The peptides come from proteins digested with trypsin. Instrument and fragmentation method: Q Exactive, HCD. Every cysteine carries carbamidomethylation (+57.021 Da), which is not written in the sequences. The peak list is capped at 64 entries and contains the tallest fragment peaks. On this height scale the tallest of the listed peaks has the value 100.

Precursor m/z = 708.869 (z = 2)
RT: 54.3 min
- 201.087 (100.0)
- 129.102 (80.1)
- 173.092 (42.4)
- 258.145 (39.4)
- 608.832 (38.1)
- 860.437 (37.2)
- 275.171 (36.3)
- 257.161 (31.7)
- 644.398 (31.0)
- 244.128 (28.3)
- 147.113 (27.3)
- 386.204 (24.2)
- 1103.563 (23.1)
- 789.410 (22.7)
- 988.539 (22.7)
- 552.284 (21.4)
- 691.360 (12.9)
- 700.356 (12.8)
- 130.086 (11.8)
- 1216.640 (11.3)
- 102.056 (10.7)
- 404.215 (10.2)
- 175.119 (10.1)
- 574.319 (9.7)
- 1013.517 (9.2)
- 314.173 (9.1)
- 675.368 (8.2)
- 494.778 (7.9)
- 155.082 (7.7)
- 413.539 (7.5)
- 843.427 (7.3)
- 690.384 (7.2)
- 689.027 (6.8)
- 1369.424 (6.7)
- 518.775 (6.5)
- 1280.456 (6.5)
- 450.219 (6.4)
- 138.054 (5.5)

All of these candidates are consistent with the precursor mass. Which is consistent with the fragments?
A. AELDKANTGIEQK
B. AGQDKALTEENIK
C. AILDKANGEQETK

Option A. b and y ions matched: 17 for A, 1 for B and 1 for C.

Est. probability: 99%
What each peak is: y1 at 147.113; y2 at 275.171; y3 at 404.215; y5 at 574.319; y6 at 675.368; y7 at 789.410; y8 at 860.437; y9 at 988.539; y9(2+) at 494.778; y10 at 1103.563; y10(2+) at 552.284; y11 at 1216.640; y11(2+) at 608.832; b2 at 201.087; b3 at 314.173; b8 at 843.427; b10 at 1013.517; y1-18 at 129.102; y1-17 at 130.086; y2-18 at 257.161; y2-17 at 258.145; y3-18 at 386.204; a2 at 173.092; p-17(2+) at 700.356; DK internal at 244.128; imm(E) at 102.056